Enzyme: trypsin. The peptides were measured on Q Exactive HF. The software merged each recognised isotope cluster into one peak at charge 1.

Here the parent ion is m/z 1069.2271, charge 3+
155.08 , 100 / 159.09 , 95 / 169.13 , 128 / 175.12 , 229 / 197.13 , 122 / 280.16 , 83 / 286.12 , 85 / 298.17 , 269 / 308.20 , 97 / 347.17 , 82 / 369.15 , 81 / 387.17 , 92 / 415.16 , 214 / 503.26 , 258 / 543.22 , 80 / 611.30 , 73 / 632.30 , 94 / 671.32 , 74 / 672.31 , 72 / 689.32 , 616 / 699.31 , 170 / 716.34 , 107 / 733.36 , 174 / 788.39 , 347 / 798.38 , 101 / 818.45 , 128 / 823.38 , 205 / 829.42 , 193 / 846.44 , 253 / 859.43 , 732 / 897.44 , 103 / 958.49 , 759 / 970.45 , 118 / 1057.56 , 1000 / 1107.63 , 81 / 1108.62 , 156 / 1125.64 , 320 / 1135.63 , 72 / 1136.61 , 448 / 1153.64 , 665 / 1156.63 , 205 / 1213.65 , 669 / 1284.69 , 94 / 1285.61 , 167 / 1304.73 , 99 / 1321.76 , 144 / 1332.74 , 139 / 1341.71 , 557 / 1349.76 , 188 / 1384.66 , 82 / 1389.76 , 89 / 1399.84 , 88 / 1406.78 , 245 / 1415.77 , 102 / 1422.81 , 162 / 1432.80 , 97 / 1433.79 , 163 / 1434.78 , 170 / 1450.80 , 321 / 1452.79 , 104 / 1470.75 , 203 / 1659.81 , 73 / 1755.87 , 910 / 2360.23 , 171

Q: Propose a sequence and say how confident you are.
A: QGLYDRLPPLPVTPGMEGAGVVVAVGEGVGDR (confident, 99%)

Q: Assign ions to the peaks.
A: 1057.56 [y11] | 1755.87 [y19] | 958.49 [y10] | 859.43 [y9] | 1213.65 [y13] | 1153.64 [b10] | 689.32 [y7] | 1341.71 [y15] | 1136.61 [b10-NH3] | 788.39 [y8] | 1450.80 [b13] | 1125.64 [a10] | 298.17 [PVT internal] | 503.26 [y5] | 846.44 [b7] | 175.12 [y1] | 415.16 [PGME internal] | 1156.63 [y12] | 1470.75 [y16] | 829.42 [b7-NH3] | 1349.76 [b12] | 733.36 [b6] | 2360.23 [y25] | 1433.79 [b13-NH3] | 1422.81 [a13] | 1321.76 [a12] | 1332.74 [b12-NH3] | 169.13 [PV-CO internal] | 818.45 [a7] | 197.13 [PV internal] | 716.34 [b6-NH3] | 155.08 [PG internal] | 1432.80 [b13-H2O] | 308.20 [LPP internal] | 632.30 [y6] | 1284.69 [y14] | 387.17 [TPGM internal] | 286.12 [PGM internal] | 280.16 [PVT-H2O internal] | 347.17 [y3] | 543.22 [PGMEGA internal] | 1135.63 [b10-H2O]

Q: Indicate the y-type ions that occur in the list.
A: y1, y3, y5, y6, y7, y8, y9, y10, y11, y12, y13, y14, y15, y16, y19 and y25.